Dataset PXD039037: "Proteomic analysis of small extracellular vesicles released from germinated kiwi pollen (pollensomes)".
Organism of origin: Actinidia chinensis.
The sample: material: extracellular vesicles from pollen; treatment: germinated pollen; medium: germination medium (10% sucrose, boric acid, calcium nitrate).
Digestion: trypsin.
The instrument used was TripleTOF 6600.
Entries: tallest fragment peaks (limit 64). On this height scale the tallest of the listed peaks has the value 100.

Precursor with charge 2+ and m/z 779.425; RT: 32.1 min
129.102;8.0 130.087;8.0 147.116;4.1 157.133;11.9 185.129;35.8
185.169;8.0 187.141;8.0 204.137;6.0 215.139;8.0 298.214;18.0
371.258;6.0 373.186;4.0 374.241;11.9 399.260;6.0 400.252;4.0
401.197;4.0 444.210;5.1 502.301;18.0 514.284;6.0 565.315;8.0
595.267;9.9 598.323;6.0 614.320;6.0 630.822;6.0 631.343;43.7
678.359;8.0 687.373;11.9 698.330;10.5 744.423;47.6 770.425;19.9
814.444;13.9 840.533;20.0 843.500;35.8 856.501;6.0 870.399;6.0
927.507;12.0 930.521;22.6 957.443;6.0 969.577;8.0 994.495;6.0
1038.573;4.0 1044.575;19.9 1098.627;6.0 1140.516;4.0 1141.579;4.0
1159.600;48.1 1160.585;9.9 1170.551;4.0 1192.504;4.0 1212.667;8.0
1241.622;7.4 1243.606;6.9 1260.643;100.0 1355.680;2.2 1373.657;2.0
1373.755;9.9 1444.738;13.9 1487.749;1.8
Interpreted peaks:
  204.137 y2
  374.241 y4
  502.301 y5
  631.343 y6
  744.423 y7
  843.500 y8
  930.521 y9
  1044.575 y10
  1159.600 y11
  1260.643 y12
  630.822 y12 2+
  687.373 y13 2+
  1444.738 y14
  185.129 b2
  298.214 b3
  399.260 b4
  514.284 b5
  814.444 b8
  927.507 b9
  1241.622 b12
  129.102 y1-H2O
  130.087 y1-NH3
  614.320 y6-NH3
  1141.579 y11-H2O
  1243.606 y12-NH3
  678.359 y13-H2O 2+
  698.330 b7-NH3
  157.133 a2
  770.425 precursor-H2O 2+
  215.139 internal-LT
  444.210 internal-LTDN
First choice: IALTDNSVIEQGLGK
Confidence: near certain
Mods: none
Theoretical neutral mass: 1556.8410 Da
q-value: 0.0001
From protein: 60S ribosomal protein like (CEY00_Acc17585, A0A2R6QF78)
Neutral mass: 1556.835 Da
Order taken from the database: G14-K15